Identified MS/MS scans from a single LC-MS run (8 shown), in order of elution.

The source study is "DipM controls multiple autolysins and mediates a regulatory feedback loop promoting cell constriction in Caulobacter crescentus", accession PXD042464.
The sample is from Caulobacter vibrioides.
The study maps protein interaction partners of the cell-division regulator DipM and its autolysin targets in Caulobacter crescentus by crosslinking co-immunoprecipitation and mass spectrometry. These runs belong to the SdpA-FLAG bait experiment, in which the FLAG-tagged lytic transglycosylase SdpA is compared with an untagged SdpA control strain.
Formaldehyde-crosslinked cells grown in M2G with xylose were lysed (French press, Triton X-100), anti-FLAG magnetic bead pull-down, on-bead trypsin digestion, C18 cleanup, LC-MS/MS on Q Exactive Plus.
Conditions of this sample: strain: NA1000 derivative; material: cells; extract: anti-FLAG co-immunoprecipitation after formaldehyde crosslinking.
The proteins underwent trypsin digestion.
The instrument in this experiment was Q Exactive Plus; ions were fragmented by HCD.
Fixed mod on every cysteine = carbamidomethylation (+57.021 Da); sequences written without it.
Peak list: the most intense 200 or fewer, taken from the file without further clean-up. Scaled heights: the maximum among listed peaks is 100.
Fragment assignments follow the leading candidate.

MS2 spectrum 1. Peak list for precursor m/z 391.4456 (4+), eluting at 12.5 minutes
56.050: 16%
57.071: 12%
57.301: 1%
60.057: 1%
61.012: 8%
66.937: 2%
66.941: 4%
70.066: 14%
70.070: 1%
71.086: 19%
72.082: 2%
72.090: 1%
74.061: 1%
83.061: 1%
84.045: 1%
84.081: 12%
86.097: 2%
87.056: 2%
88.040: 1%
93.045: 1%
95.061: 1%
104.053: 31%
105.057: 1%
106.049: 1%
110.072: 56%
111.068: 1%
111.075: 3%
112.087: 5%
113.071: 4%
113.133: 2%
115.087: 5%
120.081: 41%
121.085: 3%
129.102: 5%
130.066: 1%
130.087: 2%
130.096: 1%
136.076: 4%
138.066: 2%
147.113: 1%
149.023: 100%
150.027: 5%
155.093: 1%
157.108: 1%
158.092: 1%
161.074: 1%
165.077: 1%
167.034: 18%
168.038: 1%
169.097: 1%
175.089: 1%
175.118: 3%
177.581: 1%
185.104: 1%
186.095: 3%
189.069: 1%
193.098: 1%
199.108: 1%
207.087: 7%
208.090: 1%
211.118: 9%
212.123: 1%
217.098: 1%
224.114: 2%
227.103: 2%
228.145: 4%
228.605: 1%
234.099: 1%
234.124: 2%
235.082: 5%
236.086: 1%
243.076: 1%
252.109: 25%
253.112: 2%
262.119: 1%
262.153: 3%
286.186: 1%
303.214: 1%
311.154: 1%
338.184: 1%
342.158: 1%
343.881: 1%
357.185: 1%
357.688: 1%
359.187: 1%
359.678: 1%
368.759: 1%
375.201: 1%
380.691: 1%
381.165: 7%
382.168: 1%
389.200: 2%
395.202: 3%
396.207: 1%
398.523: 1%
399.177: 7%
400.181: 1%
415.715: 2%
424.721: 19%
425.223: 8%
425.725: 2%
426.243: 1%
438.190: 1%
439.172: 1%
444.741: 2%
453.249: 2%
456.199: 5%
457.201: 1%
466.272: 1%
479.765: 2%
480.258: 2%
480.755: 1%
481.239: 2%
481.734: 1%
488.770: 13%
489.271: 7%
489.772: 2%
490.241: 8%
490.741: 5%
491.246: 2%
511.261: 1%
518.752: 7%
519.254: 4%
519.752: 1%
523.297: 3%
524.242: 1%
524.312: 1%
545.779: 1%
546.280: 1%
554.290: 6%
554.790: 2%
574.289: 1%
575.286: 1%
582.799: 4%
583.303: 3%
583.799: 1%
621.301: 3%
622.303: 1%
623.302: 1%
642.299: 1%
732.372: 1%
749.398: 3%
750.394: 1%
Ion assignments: y1 at 147.113, y1^2+ at 74.061, y2 at 303.214, y3 at 466.272, y4 at 523.297, y4^2+ at 262.153, y6 at 749.398, y6^2+ at 375.201, y7^2+ at 453.249, y8^2+ at 488.770, y9^2+ at 554.290, y10^2+ at 582.799, b2 at 252.109, b3 at 399.177, b4 at 456.199, b4^2+ at 228.605, y1-H2O at 129.102, y1-NH3 at 130.087, y2-NH3 at 286.186, y6-NH3 at 732.372, y7-NH3^2+ at 444.741, y8-H2O^2+ at 479.765, y8-NH3^2+ at 480.258, y9-NH3^2+ at 545.779, y10-NH3^2+ at 574.289, b2-H2O at 234.099, b2-NH3 at 235.082, b3-H2O at 381.165, b4-H2O at 438.190, b4-NH3 at 439.172, a2 at 224.114, internal GM-CO at 161.074, internal GM at 189.069, internal PE-CO at 199.108, internal PE at 227.103, internal AR at 228.145, internal NF-CO at 234.124, internal NF at 262.119, internal MAR at 359.187, imm. P at 70.066, imm. E-H2O at 84.045, imm. K-NH3 at 84.081, imm. N at 87.056, imm. M at 104.053, imm. H at 110.072, imm. R-NH3 at 112.087, imm. F at 120.081, imm. Y at 136.076, imm. M iso1 at 105.057, imm. H iso1 at 111.075, imm. F iso1 at 121.085, b2-NH3 iso1 at 236.086, b2 iso1 at 253.112, b3-H2O iso1 at 382.168, b3 iso1 at 400.181, b4 iso1 at 457.201, y8-NH3^2+ iso1 at 480.755, y8^2+ iso1 at 489.271, y8^2+ iso2 at 489.772, y9-NH3^2+ iso1 at 546.280, y9^2+ iso1 at 554.790, y10^2+ iso1 at 583.303, y10^2+ iso2 at 583.799, y6 iso1 at 750.394
Peptide call: HNFGMARPEGYRK
Confidence: secure
Mods: none; Error: -2.5 ppm

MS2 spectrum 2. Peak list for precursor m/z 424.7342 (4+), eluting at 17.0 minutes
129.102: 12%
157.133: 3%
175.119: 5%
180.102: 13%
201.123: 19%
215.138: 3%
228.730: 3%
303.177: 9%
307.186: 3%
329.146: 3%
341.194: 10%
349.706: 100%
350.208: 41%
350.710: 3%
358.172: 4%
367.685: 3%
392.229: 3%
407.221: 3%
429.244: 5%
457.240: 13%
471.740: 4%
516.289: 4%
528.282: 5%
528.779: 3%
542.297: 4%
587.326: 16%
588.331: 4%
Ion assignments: y1 at 175.119, y5^3+ at 201.123, y6^2+ at 349.706, y7^2+ at 407.221, y8^2+ at 471.740, y9^2+ at 528.282, b6 at 542.297, y6-NH3^2+ at 341.194, a2 at 157.133, internal GDGV at 329.146, internal KGDG at 358.172, y6^2+ iso1 at 350.208, y6^2+ iso2 at 350.710, y9^2+ iso1 at 528.779
Peptide call: AIKGDGVIEDPGVNRR
Confidence: probable
Mods: none; Error: +0.8 ppm

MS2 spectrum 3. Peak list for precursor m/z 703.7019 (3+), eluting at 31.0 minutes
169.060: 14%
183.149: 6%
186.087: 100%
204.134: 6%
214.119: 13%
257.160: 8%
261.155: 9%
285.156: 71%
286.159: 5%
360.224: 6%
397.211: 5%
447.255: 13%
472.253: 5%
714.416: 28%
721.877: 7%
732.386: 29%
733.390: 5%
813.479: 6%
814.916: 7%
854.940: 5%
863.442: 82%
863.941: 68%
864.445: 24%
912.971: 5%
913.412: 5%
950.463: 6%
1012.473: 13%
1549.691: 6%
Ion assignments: y2 at 204.134, y3 at 261.155, y4 at 360.224, y5 at 447.255, y8 at 714.416, y9 at 813.479, y17^2+ at 721.877, y19^2+ at 814.916, y20^2+ at 863.442, y21^2+ at 912.971, b2 at 186.087, b3 at 285.156, b2-NH3 at 169.060, a3 at 257.160, internal NV at 214.119, b3 iso1 at 286.159, y20^2+ iso1 at 863.941, y20^2+ iso2 at 864.445
Peptide call: ANVVPGEGGSGGKADVPGLSVGGK
Confidence: probable
Mods: none; Error: -1.1 ppm

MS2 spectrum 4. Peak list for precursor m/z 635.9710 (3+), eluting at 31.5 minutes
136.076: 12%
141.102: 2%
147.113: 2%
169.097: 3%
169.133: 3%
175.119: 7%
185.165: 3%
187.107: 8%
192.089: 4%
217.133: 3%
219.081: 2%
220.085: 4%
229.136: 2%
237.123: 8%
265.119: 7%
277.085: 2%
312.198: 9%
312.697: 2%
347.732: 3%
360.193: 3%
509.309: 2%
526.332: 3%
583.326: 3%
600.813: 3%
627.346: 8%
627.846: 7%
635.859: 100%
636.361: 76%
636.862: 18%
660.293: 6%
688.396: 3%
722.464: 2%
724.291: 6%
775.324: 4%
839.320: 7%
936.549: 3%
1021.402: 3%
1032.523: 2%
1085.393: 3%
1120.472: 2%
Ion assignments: y1 at 175.119, y6 at 724.291, y7 at 839.320, y9 at 1085.393, b5 at 526.332, b6^2+ at 312.198, b7 at 722.464, b9 at 936.549, y6-CH4SO at 660.293, y7-CH4SO at 775.324, b5-NH3 at 509.309, b6^2+ iso1 at 312.697
Peptide call: IKVANPVVDMDGDEM[Oxidation]TR
Confidence: secure
Mods: oxidation on M15; Error: -3.2 ppm

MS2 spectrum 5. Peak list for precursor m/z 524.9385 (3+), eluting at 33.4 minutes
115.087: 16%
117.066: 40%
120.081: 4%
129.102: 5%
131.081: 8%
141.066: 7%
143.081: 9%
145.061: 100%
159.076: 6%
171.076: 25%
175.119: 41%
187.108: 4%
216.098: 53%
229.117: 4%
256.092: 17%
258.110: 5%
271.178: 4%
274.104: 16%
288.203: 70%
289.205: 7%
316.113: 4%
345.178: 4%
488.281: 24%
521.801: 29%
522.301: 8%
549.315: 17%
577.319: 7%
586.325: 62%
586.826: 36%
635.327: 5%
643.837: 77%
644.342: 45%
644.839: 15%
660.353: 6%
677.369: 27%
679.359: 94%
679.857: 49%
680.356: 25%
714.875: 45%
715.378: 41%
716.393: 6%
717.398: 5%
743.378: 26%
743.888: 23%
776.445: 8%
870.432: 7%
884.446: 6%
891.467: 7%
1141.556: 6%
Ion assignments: y1 at 175.119, y2 at 288.203, y4 at 488.281, y6 at 716.393, y9^2+ at 521.801, y10^2+ at 586.325, y11^2+ at 643.837, y12^2+ at 679.359, y13^2+ at 714.875, b2 at 145.061, b3 at 216.098, y2-NH3 at 271.178, y10-H2O^2+ at 577.319, y11-NH3^2+ at 635.327, a2 at 117.066, internal AA-CO at 115.087, internal AA at 143.081, internal LD at 229.117, internal AAD at 258.110, internal ADE at 316.113, y2 iso1 at 289.205, y9^2+ iso1 at 522.301, y10^2+ iso1 at 586.826, y11^2+ iso1 at 644.342, y11^2+ iso2 at 644.839, y12^2+ iso1 at 679.857, y12^2+ iso2 at 680.356, y13^2+ iso1 at 715.378, y6 iso1 at 717.398
Peptide call: SGAADEAVRLDAELR
Confidence: secure
Mods: none; Error: +2.1 ppm

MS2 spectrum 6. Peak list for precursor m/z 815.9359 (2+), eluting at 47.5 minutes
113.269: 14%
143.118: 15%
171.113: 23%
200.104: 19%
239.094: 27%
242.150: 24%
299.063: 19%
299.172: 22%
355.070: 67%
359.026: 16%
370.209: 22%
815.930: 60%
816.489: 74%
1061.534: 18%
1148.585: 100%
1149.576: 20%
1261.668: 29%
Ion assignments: y9 at 1061.534, y10 at 1148.585, y11 at 1261.668, b2 at 171.113, b3 at 242.150, b4 at 370.209, a2 at 143.118, precursor^2+ at 815.930, internal AQ at 200.104
Peptide call: GLAQISAEMKDLAQR
Confidence: probable
Mods: none; Error: +3.9 ppm

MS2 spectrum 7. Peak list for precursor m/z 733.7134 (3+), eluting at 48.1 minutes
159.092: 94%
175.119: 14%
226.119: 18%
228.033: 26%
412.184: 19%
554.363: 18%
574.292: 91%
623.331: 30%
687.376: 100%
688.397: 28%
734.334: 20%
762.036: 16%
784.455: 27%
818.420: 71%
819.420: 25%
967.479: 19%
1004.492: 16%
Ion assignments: y1 at 175.119, y5 at 574.292, y6 at 687.376, y7 at 818.420, y8 at 1004.492, b5 at 554.363, b7 at 784.455, internal PQ at 226.119, internal PQAD at 412.184, imm. W at 159.092, y7 iso1 at 819.420
Peptide call: KQLAIETPQADWMIAEQAR
Confidence: probable
Mods: none; Error: +1.4 ppm

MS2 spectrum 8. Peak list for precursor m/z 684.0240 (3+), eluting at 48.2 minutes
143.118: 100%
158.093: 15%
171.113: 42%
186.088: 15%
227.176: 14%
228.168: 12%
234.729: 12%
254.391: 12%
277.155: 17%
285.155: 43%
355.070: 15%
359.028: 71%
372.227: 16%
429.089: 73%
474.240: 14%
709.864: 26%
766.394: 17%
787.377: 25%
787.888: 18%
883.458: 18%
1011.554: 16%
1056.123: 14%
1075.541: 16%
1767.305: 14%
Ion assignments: y10 at 1075.541, y13^2+ at 709.864, y14^2+ at 766.394, y16^2+ at 883.458, b2 at 171.113, b3 at 285.155, y4-CH4SO at 372.227, y10-CH4SO at 1011.554, a2 at 143.118, internal NA-CO at 158.093, internal NA at 186.088, internal IL at 227.176, internal YI at 277.155
Peptide call: GLNAYILETPDKAIDM[Oxidation]AAK
Confidence: probable
Mods: oxidation on M16; Error: +2.4 ppm